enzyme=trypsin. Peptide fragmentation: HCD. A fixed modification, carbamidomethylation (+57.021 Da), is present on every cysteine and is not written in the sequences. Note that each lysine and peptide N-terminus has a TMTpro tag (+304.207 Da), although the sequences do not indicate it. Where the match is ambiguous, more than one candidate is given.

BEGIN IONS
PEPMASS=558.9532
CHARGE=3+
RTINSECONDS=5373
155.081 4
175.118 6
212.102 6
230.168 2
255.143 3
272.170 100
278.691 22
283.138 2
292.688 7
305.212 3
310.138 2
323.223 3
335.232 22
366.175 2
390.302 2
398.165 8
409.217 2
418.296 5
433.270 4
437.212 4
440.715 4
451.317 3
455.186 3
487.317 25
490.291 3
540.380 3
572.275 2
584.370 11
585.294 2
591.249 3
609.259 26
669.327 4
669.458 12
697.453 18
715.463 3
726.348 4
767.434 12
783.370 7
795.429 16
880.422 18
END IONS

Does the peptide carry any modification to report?
Yes, modified as follows: phosphorylation on S2.

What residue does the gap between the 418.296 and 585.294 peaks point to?
The difference is 166.998, which corresponds to serine (S) with phosphorylation, residue mass 166.998.

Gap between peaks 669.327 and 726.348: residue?
Between the peaks lies a gap of 57.021, matching glycine (G), for which the residue mass is 57.021.

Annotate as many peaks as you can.
175.118 = y1 +R, 272.170 = y2 +P, 572.275 = y6, 669.327 = y7 +P, 726.348 = y8 +G, 783.370 = y9 +G, 880.422 = y10 +P, 440.715 = y10²⁺, 418.296 = b1 +L, 585.294 = b2 +S[+79.9663], 795.429 = b4 +PL, 255.143 = y2-NH3, 487.317 = b2-H3PO4, 584.370 = b3-H3PO4, 697.453 = b4-H3PO4, 390.302 = a1, 767.434 = a4, 155.081 = internal-PG, 212.102 = internal-PGG, 283.138 = internal-GPGA, 366.175 = internal-PGGPG, 398.165 = internal-PGAGD, 437.212 = internal-PGGPGA, 305.212 = tag ion

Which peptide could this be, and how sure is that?
LS[+79.9663]PLPGGPGAGDPR
Probability correct: 99%
Alternative assignments: none close